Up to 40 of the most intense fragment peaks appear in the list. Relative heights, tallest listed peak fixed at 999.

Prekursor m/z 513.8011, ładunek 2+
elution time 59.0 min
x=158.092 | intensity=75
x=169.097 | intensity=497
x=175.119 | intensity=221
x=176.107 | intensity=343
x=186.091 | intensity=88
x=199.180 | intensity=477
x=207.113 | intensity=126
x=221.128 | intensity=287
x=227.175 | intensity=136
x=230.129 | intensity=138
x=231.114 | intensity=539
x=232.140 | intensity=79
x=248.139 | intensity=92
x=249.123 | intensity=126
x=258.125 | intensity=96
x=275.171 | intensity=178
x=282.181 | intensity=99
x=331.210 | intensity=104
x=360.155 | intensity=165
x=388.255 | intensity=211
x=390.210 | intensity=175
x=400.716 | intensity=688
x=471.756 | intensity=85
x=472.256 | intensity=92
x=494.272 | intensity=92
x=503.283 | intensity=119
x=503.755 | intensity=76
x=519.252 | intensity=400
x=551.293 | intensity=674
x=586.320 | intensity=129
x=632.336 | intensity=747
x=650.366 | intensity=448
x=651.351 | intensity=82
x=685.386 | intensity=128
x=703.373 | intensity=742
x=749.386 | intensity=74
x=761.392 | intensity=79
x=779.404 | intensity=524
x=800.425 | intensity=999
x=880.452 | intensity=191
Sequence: ILPAIEQSR
Confidence: 99%
Theoretical neutral mass: 1025.5869 Da
Precursor error: +0.7 ppm
Intensity explained: 49%
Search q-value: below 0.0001
Observed mass: 1025.588 Da
Order taken from the database: Q7-S8
Identified fragments:
158.092	y1-NH3
169.097	int PA
175.119	y1
199.180	a2
227.175	b2
282.181	int LPA
390.210	y3
400.716	y7²⁺
519.252	y4
632.336	y5
703.373	y6
800.425	y7
Probably co-isolated: QFVM[Oxidation]DLGAK/2 at m/z 512.76, with y3 275.171, y4 388.255, y5 503.283, y7 749.386

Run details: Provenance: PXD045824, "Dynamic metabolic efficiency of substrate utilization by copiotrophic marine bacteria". The study covers Alteromonas macleodii and Ruegeria pomeroyi DSS-3. The sample: strain: DSS-3; material: cells; medium: glucose + acetate. The peptides result from digestion with trypsin. What were the spectra measured on? Orbitrap Fusion.